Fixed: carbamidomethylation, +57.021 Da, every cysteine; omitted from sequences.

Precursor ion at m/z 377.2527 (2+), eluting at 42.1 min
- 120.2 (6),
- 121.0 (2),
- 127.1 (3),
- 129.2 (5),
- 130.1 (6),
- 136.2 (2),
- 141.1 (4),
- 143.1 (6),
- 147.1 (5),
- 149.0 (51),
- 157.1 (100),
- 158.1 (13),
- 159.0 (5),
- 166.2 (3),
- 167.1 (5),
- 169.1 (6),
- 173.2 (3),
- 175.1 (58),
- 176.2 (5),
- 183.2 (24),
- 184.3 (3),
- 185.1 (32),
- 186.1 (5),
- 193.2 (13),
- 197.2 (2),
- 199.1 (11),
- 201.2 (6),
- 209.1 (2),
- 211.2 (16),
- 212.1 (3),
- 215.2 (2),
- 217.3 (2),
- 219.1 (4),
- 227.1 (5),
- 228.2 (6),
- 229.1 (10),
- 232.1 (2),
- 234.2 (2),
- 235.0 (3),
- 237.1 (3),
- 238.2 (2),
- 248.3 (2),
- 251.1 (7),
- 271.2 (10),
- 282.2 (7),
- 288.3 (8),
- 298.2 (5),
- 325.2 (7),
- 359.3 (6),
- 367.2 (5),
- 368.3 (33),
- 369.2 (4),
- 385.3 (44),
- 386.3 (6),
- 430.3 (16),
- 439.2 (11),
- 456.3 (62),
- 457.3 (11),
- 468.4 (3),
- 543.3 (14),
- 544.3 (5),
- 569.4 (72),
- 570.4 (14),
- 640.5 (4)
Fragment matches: a2 or y1-H2O (157.1), y5 (569.4), y4 (456.3), y1 (175.1), y3 (385.3), p-H2O(2+) (368.3), b2 (185.1), y5 isotope (570.4), y4-NH3 (439.2), y4 isotope (457.3), y2-NH3 (271.2), y2 (288.3), y3 isotope (386.3), b3 (298.2), y3-H2O (367.2), b2-H2O (167.1)
Leading candidate: ALIAPLR
Chance of being right: 99%
Close rivals: none
Formula: C35H64N10O8 | Mass error: -0.0 ppm | Bonds covered: 5 of 6 | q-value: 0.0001 | From protein: 3-oxosteroid 1-dehydrogenase (ksdD, A0R4S9) | Protein positions: 210-216

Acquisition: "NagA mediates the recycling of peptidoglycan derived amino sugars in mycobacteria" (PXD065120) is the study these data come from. Sample organism: Mycolicibacterium smegmatis. Recorded for this sample: material: whole cells; medium: Middlebrook 7H9; time: mid-exponential phase (OD600 0.8); genotype: wild type. Enzymatic digestion was performed using trypsin. Spectrometer: Orbitrap Fusion. Fragments were measured at unit resolution, so match them within 0.5 m/z.